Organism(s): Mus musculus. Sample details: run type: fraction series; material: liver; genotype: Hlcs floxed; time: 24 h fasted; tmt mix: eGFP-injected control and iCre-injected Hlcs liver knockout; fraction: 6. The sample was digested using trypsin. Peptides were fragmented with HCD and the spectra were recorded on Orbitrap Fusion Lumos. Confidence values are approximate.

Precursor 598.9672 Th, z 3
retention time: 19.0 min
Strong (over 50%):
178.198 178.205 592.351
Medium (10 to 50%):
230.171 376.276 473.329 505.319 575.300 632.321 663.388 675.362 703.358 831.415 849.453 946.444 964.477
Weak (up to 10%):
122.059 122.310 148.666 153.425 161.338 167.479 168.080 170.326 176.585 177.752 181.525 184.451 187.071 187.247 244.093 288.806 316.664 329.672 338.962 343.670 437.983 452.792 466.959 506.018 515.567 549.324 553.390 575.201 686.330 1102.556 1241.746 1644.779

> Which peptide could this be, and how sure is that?
(tmt)-GSSNGAQDGEASEK(tmt)
Reliability: 0.99

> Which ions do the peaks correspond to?
187.071: int(GE)
230.171: tag ion
244.093: int(QD)
376.276: y1
505.319: y2
575.300: b4
592.351: y3
632.321: b5
663.388: y4
675.362: a6
686.330: b6-17
703.358: b6
831.415: b7
849.453: y6
946.444: b8
964.477: y7